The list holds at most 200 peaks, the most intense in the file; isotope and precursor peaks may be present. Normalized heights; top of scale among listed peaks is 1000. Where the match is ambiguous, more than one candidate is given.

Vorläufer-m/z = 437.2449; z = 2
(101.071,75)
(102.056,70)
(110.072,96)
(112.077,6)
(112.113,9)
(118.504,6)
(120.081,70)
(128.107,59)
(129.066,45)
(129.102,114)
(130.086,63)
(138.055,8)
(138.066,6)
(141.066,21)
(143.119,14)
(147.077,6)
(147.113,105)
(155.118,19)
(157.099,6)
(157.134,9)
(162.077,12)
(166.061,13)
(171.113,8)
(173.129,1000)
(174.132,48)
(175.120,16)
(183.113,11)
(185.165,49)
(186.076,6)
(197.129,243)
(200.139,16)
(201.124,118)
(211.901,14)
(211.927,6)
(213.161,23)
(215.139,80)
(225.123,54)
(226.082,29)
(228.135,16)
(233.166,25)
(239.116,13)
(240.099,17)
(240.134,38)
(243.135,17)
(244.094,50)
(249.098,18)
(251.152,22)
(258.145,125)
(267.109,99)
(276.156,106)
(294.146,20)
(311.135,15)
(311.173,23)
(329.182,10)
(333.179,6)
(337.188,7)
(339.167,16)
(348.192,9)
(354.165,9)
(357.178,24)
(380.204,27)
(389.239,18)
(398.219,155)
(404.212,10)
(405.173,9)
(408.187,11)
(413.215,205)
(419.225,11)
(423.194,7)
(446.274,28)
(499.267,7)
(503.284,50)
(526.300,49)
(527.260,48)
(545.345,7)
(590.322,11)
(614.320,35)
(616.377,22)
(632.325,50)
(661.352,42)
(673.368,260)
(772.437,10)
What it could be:
* TVFIHEK (confidence 0.99)
PTMs: none | Monoisotopic mass: 872.4756 Da | Precursor error: -0.4 ppm | Share of listed intensity explained: 66% | Backbone bonds with an ion: 6 of 6 | Protein: Surfactin synthase subunit 3 (srfAC, Q08787) | Residues: 68-74 | Organism: Bacillus subtilis
Fragment assignments:
mz,ion
102.056,imm(E)
110.072,imm(H)
120.081,imm(F)
129.102,y1-H2O+
130.086,y1-NH3+
147.113,y1+
173.129,a2+
174.132,a2+ iso1
183.113,b2-H2O+
201.124,b2+
239.116,internal HE-CO
249.098,internal HE-H2O
251.152,internal IH
258.145,y2-H2O+
267.109,internal HE
276.156,y2+
337.188,y5++
348.192,b3+
398.219,internal FIH
413.215,y3+
526.300,y4+
527.260,internal FIHE
673.368,y5+
772.437,y6+

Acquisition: Taxon: Bacillus subtilis subsp. subtilis str. 168. The sample: strain: 168. Peptides were produced with trypsin as the protease. Instrument for these spectra: Q Exactive.